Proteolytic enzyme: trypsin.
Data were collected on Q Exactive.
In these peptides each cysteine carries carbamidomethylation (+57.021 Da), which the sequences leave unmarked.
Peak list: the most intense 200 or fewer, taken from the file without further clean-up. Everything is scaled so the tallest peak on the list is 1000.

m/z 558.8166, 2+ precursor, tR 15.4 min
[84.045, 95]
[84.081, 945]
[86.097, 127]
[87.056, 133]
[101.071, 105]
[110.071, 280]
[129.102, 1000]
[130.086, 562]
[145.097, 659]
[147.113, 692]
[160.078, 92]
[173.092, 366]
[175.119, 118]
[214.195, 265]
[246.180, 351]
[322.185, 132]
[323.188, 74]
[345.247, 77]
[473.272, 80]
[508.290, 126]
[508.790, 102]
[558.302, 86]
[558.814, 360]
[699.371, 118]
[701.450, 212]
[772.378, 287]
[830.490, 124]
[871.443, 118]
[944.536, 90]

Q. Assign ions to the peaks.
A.
147.11: y1 +K
246.18: y2 +V
345.25: y3 +V
701.45: y6 +KEV
830.49: y7 +E
944.54: y8 +N
508.29: y9++ +A
173.09: b2 +TA
772.38: b7
871.44: b8 +V
129.10: y1-H2O
130.09: y1-NH3
145.10: a2
558.81: precursor++
84.05: imm(E-H2O)
84.08: imm(K-NH3)
87.06: imm(N)
508.79: y9++ isotope

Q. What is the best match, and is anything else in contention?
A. TANEKEVVVK
Confidence: 99%

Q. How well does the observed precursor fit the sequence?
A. Theoretical m/z = 558.8166, thus error = 0.0 ppm.

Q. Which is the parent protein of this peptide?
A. Heat shock 70 kDa protein 12A (DPMN_014597, A0A9D4N9N1), residues 557 to 566 (other genes whose proteins hold it: 2).

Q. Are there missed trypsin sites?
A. n = 1; after K5.